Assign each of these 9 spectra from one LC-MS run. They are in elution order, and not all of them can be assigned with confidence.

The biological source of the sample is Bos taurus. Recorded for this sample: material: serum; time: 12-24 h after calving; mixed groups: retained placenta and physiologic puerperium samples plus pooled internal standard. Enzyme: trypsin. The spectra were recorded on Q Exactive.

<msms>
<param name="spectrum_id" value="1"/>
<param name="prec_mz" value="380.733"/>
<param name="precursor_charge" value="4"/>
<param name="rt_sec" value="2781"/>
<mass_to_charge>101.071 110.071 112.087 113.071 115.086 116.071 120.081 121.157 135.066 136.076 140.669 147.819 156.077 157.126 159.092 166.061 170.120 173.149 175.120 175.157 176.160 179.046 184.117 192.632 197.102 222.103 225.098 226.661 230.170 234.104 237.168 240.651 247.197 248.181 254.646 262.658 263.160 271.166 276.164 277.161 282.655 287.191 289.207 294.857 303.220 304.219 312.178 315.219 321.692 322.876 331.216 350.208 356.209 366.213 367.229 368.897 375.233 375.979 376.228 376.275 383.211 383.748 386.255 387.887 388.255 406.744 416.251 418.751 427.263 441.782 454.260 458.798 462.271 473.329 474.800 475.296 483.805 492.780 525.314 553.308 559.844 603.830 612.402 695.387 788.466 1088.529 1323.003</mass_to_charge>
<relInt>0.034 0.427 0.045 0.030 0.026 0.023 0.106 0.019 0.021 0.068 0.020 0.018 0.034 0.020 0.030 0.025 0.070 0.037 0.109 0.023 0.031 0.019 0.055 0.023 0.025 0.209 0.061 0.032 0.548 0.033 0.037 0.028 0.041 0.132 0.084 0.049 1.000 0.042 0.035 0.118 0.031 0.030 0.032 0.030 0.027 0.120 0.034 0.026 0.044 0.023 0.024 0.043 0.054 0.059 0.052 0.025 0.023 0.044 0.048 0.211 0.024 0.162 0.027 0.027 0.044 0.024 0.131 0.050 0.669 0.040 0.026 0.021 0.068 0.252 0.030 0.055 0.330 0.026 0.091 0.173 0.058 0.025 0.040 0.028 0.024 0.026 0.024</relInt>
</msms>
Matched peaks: y1 +K[TMT6plex] = 376.275, y2 +P = 473.329, y2^2 = 237.168, y3^2 +R = 315.219, y4^2 +H = 383.748, y5^2 +S = 427.263, y6^2 +L = 483.805, y6^3 = 322.876, b1 +[TMT6plex]-W = 416.251, b2 +H = 553.308, b2^2 = 277.161, y3-NH3 = 612.402, y4-NH3^2 = 375.233, y5-NH3^2 = 418.751, y6-H2O^2 = 474.800, y6-NH3^2 = 475.296, a1 = 388.255, a2 = 525.314, precursor-H2O^4 = 375.979, precursor-NH3^4 = 376.228, SH-CO internal = 197.102, SH internal = 225.098, immonium H = 110.071, immonium R-NH3 = 112.087, immonium W = 159.092, cleaved tag = 230.170
Assignment: [TMT6plex]-WHLSHRPK[TMT6plex] selected as M+1 [99%]
Monoisotopic mass: 1517.8985 Da

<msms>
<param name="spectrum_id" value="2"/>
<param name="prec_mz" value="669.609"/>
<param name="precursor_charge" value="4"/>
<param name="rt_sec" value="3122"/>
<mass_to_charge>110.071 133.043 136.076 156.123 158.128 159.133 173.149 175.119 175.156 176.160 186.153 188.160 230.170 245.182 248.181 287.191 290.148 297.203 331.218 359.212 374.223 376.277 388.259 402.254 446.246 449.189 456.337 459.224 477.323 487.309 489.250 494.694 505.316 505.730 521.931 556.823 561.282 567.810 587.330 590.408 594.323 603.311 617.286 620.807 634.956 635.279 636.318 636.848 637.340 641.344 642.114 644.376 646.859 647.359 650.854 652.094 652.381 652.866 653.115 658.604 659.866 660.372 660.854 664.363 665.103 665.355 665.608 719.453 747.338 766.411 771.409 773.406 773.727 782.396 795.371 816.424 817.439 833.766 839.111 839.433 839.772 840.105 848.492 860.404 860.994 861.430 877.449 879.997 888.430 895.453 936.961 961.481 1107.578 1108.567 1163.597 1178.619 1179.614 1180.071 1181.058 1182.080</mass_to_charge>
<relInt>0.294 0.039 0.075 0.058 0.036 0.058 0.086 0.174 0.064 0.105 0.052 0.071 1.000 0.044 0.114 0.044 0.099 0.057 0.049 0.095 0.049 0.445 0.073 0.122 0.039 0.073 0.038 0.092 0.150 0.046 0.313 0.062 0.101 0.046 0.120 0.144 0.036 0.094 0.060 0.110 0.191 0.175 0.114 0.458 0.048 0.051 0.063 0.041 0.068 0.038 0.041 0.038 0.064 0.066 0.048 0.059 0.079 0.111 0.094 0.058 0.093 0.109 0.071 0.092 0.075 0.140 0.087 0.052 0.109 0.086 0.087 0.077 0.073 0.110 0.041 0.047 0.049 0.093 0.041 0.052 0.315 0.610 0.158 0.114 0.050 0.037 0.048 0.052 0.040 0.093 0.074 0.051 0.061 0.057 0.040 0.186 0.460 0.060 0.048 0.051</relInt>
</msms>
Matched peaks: y1 +K[TMT6plex] = 376.277, y4 +C[Carbamidomethyl]MV = 766.411, y5^2 +E[Cation:Na] = 459.224, y9^2 = 782.396, y9^3 = 521.931, y11^2 +PD = 888.430, y12^2 +P = 936.961, b1 +[TMT6plex]-E = 359.212, b2 +S = 446.246, b3^2 +K[TMT6plex] = 402.254, b6^2 +PPD = 556.823, b10^2 = 879.997, b11^3 +E[Cation:Na] = 637.340, y9-H2O^2 = 773.406, a1 = 331.218, precursor-H2O^4 = 665.103, precursor-NH3^4 = 665.355, immonium C(cam) = 133.043, cleaved tag = 230.170, precursor-NH3^4 13C = 665.608
Assignment: [TMT6plex]-ESK[TMT6plex]PPDSSK[TMT6plex]DEC[Carbamidomethyl]MVK[TMT6plex] plus a sodium ion in place of a proton (+21.982 Da), site not determined [90%]

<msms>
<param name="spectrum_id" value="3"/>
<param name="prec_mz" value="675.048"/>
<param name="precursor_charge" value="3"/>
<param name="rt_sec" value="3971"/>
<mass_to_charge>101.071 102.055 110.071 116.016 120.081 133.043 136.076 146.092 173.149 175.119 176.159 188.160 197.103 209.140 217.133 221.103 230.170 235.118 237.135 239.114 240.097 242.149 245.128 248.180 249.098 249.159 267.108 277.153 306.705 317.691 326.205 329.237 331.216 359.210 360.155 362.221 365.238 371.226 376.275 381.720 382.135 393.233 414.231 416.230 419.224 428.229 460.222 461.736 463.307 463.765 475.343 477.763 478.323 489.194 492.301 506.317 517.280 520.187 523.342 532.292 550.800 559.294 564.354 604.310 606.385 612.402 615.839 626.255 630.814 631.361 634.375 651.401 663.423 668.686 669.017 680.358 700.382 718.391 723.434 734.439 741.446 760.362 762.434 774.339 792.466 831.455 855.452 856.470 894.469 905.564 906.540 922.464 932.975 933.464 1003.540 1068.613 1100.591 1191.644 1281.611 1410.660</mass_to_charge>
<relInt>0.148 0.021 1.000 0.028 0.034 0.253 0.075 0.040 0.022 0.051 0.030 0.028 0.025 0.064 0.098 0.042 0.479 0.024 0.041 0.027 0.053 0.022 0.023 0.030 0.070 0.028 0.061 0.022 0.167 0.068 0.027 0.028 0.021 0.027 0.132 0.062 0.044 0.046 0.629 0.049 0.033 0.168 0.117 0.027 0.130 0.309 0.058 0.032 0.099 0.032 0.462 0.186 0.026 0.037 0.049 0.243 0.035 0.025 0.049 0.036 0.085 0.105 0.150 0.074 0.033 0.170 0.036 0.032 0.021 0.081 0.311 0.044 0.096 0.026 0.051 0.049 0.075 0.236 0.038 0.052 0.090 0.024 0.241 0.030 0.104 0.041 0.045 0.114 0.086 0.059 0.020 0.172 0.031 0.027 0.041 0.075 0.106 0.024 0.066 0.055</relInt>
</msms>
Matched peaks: y1 +K[TMT6plex] = 376.275, y2 +S = 463.307, y3 +T = 564.354, y4 +V = 663.423, y5 +E = 792.466, y7 +YL = 1068.613, b3 +[TMT6plex]-QSS = 532.292, b4 +V = 631.361, b5 +S = 718.391, b6 +H = 855.452, b6^2 = 428.229, b7^2 +V = 477.763, b8^2 +Y = 559.294, b9^2 +L = 615.839, b10^2 +E = 680.358, b5-H2O = 700.382, b6-H2O^2 = 419.224, immonium Q = 101.071, immonium E = 102.055, immonium H = 110.071, immonium Y = 136.076, cleaved tag = 230.170
Assignment: [TMT6plex]-QSSVSHVYLEVTSK[TMT6plex] selected as M+1 [99%]
Monoisotopic mass: 2021.1199 Da

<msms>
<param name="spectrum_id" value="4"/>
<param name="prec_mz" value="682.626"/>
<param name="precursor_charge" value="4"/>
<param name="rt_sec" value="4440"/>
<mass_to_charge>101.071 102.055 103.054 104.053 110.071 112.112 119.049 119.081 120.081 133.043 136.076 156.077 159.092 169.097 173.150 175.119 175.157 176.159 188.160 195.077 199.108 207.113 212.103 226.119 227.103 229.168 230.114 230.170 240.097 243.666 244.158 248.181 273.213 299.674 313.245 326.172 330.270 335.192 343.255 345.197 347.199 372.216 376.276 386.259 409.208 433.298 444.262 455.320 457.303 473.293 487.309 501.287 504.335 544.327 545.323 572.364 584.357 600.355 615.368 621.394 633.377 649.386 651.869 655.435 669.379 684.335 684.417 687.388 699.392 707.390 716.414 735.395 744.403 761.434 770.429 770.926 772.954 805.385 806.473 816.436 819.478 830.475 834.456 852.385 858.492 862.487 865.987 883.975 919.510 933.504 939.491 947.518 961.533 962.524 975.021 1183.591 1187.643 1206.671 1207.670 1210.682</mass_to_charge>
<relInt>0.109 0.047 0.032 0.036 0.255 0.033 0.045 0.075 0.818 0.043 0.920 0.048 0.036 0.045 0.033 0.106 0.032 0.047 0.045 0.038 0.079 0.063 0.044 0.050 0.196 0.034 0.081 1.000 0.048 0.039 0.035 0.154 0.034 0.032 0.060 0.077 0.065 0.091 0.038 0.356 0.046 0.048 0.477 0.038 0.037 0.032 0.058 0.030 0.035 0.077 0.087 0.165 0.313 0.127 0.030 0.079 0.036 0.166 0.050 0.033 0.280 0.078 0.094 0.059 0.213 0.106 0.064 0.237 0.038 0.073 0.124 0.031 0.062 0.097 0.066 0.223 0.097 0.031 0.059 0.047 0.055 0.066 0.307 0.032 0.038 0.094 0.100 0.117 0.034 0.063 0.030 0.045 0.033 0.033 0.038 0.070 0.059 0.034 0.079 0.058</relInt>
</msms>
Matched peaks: y1 +K[TMT6plex] = 376.276, y2 +Q = 504.335, y3 +E = 633.377, y4 +Q = 761.434, y5 +T = 862.487, y8 +PEV = 1187.643, y9^2 +K[TMT6plex] = 772.954, y10^2 +D = 830.475, y11^2 +A = 865.987, y12^2 +Y = 947.518, b1 +[TMT6plex]-N[Deamidated] = 345.197, b2 +V = 444.262, b3 +G = 501.287, b4 +V = 600.355, b5 +S = 687.388, b6 +F = 834.456, b9 +YAD = 1183.591, b10^2 +K[TMT6plex] = 770.926, b12^2 +PE = 883.975, b13^2 +V = 933.504, y2-NH3 = 487.309, y2-NH3^2 = 244.158, y3-H2O = 615.368, y4-NH3 = 744.403, y4-H2O^2 = 372.216, b5-H2O = 669.379, b6-H2O = 816.436, b14-H2O^2 = 975.021, a3 = 473.293, a4 = 572.364, PE-CO internal = 199.108, TQ-H2O internal = 212.103, PE internal = 227.103, TQ internal = 230.114, PEV internal = 326.172, K[TMT6plex]P internal = 455.320, ADK[TMT6plex] internal = 544.327, K[TMT6plex]PE internal = 584.357, DK[TMT6plex]PE internal = 699.392, YADK[TMT6plex] internal = 707.390, immonium Q = 101.071, immonium E = 102.055, immonium F = 120.081, immonium Y = 136.076, cleaved tag = 230.170
Assignment: [TMT6plex]-N[Deamidated]VGVSFYADK[TMT6plex]PEVTQEQK[TMT6plex] [99%]
Monoisotopic mass: 2726.4735 Da

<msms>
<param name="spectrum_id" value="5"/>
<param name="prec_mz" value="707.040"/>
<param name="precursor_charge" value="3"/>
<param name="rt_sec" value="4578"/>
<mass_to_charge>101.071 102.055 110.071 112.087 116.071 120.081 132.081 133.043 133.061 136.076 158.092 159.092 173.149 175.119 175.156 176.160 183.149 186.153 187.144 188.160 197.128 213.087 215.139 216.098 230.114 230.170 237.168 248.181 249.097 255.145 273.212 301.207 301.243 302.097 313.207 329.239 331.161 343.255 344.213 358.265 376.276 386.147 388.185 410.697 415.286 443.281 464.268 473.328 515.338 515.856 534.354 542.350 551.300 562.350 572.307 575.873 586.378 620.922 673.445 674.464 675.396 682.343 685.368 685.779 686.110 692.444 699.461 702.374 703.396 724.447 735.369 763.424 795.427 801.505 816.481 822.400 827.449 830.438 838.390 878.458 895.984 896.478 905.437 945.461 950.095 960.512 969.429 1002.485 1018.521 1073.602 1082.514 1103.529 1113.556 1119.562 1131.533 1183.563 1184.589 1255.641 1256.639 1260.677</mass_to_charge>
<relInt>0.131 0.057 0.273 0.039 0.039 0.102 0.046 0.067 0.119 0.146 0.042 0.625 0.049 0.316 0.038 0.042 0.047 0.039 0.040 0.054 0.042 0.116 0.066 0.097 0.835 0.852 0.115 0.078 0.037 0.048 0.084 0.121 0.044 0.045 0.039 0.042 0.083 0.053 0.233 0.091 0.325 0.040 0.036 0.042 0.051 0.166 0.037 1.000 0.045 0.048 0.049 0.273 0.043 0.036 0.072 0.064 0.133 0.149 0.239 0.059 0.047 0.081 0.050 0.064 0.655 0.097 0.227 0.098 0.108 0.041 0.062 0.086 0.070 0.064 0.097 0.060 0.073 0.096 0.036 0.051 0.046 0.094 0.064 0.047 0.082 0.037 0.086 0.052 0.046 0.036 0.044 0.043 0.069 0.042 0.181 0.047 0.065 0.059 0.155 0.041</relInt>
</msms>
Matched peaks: y1 +K[TMT6plex] = 376.276, y2 +P = 473.328, y2^2 = 237.168, y5 +SQL = 801.505, b1 +[TMT6plex]-N = 344.213, b2 +V = 443.281, b3 +V = 542.350, b4 +C[Carbamidomethyl] = 702.374, b5 +Q = 830.438, b6 +N[Deamidated] = 945.461, b7 +G = 1002.485, b8 +E = 1131.533, y1-H2O = 358.265, a2 = 415.286, a8 = 1103.529, N[Deamidated]GE internal = 302.097, immonium Q = 101.071, immonium E = 102.055, immonium C(cam) = 133.043, immonium W = 159.092, cleaved tag = 230.170
Assignment: [TMT6plex]-NVVC[Carbamidomethyl]QN[Deamidated]GEWSQLPK[TMT6plex] selected as M+1 [90%]
Monoisotopic mass: 2117.0981 Da

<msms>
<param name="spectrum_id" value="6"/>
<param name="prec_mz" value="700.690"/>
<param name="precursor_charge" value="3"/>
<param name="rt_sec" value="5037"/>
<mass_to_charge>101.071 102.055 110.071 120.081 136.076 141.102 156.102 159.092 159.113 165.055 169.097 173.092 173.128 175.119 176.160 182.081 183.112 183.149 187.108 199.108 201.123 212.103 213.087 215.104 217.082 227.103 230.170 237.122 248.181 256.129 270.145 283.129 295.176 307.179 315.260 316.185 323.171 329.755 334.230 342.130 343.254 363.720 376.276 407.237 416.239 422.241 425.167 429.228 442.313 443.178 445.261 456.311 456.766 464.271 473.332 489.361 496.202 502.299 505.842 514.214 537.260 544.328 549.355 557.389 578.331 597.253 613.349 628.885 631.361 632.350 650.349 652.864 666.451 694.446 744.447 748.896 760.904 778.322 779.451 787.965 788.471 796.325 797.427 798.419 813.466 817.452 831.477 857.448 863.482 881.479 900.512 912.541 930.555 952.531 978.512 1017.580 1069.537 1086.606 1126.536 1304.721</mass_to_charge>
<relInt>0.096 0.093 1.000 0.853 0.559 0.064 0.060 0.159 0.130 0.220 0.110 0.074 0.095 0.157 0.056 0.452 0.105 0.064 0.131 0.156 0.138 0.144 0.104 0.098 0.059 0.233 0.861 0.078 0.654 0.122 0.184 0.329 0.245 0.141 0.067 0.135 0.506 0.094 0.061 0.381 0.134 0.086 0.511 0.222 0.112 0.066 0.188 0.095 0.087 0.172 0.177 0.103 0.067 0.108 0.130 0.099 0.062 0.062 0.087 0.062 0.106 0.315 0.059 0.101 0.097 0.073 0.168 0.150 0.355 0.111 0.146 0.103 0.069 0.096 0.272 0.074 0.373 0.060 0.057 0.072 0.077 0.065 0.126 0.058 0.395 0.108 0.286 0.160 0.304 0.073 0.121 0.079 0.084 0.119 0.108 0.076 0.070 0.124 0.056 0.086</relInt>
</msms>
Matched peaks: y1 +Y = 182.081, y2 +T = 283.129, y7 = 796.325, b2 +[TMT6plex]-SQ = 445.261, b3 +V = 544.328, b4 +S = 631.361, b5 +L = 744.447, b6 +S = 831.477, b7 +V = 930.555, b8 +S = 1017.580, b11 +SVT = 1304.721, y7-H2O = 778.322, b4-H2O = 613.349, b6-H2O = 813.466, b7-H2O = 912.541, b9-H2O = 1086.606, PED internal = 342.130, TPED internal = 443.178, PEDTA internal = 514.214, immonium Q = 101.071, immonium E = 102.055, immonium Y = 136.076, cleaved tag = 230.170
Assignment: [TMT6plex]-SQVSLSVSSVTPEDTATY [99%]
Monoisotopic mass: 2099.0473 Da

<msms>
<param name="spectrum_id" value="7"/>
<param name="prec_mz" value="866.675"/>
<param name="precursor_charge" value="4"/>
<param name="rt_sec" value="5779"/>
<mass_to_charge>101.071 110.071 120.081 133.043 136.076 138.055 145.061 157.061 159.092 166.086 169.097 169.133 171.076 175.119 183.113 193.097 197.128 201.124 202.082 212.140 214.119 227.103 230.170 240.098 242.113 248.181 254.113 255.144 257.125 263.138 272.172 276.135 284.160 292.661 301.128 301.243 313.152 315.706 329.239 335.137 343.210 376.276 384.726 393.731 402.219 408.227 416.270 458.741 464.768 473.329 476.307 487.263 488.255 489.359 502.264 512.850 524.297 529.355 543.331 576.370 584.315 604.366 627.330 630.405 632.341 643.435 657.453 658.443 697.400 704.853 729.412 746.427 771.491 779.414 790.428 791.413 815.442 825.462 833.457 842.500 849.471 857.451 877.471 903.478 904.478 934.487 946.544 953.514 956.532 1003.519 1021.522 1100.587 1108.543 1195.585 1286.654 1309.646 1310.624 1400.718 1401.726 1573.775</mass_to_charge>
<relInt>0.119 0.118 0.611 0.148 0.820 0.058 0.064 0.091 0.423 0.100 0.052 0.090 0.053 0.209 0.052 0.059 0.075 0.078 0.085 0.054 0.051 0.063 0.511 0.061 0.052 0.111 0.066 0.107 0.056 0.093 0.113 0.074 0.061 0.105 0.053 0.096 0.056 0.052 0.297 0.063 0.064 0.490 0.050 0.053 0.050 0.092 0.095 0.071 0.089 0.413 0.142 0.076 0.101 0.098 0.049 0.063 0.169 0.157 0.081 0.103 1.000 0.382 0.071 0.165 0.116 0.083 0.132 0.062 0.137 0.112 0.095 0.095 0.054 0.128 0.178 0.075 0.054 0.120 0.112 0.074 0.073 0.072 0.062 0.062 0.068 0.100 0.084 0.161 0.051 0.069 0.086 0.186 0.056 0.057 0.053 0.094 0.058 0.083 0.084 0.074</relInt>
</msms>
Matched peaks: y1 +R = 175.119, y2 +P = 272.172, y3 +A = 343.210, y5 +GS = 487.263, y6 +P = 584.315, y6^2 = 292.661, y7 +I = 697.400, y8 +Q = 825.462, y9 +Q = 953.514, y10 +F = 1100.587, y11 +W = 1286.654, b1 +[TMT6plex]-V = 329.239, b2 +S = 416.270, b3 +I = 529.355, b4 +T = 630.405, b5 +C[Carbamidomethyl] = 790.428, b6 +S = 877.471, b7 +G = 934.487, y2-NH3 = 255.144, a1 = 301.243, a6 = 849.471, SG internal = 145.061, AP internal = 169.097, SI-H2O internal = 183.113, SI internal = 201.124, PGS internal = 242.113, QQ internal = 257.125, YV internal = 263.138, FQ internal = 276.135, PGSA internal = 313.152, GNY internal = 335.137, immonium Q = 101.071, immonium F = 120.081, immonium C(cam) = 133.043, immonium Y = 136.076, immonium W = 159.092, cleaved tag = 230.170
Assignment: [TMT6plex]-VSITC[Carbamidomethyl]SGTYSN[Deamidated]VGTGNYVSWFQQIPGSAPR [40%]; alternatively [TMT6plex]-VSITC[Carbamidomethyl]SGTYSNVGTGN[Deamidated]YVSWFQQIPGSAPR [40%]; alternatively [TMT6plex]-VSITC[Carbamidomethyl]SGTYSNVGTGNYVSWFQQIPGSAPR selected as M+1 [5%]
Either deamidation, or the instrument picked a heavier isotope.

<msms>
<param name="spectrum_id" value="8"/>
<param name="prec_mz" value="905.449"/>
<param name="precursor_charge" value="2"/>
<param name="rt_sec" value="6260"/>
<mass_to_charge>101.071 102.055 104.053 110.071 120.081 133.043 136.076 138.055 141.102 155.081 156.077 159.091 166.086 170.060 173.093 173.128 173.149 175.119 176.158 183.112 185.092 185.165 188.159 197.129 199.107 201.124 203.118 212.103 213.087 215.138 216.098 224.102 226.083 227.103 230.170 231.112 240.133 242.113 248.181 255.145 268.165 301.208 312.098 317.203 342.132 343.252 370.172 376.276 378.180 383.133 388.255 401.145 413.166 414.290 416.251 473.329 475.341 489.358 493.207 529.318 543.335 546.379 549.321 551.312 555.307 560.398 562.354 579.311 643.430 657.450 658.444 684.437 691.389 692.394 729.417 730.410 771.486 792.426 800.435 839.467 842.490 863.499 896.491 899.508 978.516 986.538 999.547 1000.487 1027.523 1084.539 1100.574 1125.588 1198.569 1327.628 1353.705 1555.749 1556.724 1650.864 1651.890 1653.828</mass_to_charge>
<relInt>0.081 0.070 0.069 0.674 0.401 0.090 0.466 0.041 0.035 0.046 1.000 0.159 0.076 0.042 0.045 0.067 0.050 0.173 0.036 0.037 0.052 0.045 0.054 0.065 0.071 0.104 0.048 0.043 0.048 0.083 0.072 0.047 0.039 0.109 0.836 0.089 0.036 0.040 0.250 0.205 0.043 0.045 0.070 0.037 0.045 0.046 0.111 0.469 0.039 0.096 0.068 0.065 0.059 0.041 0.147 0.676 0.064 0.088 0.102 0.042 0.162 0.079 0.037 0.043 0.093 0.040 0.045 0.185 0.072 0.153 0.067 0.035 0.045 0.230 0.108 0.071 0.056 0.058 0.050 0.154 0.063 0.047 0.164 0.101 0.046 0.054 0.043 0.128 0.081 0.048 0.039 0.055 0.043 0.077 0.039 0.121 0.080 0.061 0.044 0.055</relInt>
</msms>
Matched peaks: y1 +H = 156.077, y2 +V = 255.145, y3 +D = 370.172, b1 +[TMT6plex]-W = 416.251, b2 +Y = 579.311, b3 +L = 692.394, b4 +F = 839.467, b5 +G = 896.491, b6 +M = 1027.523, b7 +G = 1084.539, b8 +N = 1198.569, b9 +E = 1327.628, b11 +ID = 1555.749, a1 = 388.255, a2 = 551.312, immonium E = 102.055, immonium M = 104.053, immonium H = 110.071, immonium F = 120.081, immonium Y = 136.076, immonium W = 159.091, cleaved tag = 230.170
Assignment: [TMT6plex]-WYLFGMGNEIDVH [99%]
Monoisotopic mass: 1808.8759 Da

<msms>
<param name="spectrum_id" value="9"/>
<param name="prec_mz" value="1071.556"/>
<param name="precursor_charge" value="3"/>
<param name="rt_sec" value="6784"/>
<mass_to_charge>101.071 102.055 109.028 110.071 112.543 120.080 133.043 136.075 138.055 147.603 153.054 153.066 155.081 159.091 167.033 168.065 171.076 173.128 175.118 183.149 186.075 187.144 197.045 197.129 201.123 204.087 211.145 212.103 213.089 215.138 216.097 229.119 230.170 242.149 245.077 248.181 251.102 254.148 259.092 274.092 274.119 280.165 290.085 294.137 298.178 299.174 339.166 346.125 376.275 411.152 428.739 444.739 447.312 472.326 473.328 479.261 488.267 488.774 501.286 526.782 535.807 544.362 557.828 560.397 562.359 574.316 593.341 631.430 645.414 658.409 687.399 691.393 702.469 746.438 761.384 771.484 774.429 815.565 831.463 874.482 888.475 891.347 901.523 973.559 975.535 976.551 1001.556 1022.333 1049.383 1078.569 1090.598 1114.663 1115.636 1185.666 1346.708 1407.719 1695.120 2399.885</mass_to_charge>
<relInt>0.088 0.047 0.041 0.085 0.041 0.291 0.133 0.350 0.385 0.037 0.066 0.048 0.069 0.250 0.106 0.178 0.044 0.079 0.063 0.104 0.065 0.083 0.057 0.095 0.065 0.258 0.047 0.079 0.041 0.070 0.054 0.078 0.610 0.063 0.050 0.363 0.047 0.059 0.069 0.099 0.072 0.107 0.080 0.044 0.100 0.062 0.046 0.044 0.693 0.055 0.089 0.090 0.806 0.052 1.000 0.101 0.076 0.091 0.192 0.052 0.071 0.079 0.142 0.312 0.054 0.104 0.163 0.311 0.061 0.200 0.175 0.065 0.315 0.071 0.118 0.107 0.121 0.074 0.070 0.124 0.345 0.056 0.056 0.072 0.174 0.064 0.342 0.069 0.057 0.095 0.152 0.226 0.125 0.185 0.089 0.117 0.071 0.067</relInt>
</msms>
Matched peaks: y1 +K[TMT6plex] = 376.275, y2 +A = 447.312, y3 +I = 560.397, y4 +A = 631.430, y5 +A = 702.469, y6 +I = 815.565, y8 +DC[Carbamidomethyl] = 1090.598, y11 +STE = 1407.719, b3 +[TMT6plex]-WSA = 574.316, b4 +L = 687.399, b5 +S = 774.429, b6 +G = 831.463, b7 +G = 888.475, b8 +I = 1001.556, b10 +LA = 1185.666, a5 = 746.438, a8 = 973.559, EES internal = 346.125, immonium E = 102.055, immonium C(cam) = 133.043, immonium W = 159.091, cleaved tag = 230.170
Assignment: [TMT6plex]-WSALSGGILAC[Carbamidomethyl]TVEESTEDC[Carbamidomethyl]IAAIAK[TMT6plex] selected as M+2 [99%]
Monoisotopic mass: 3209.6354 Da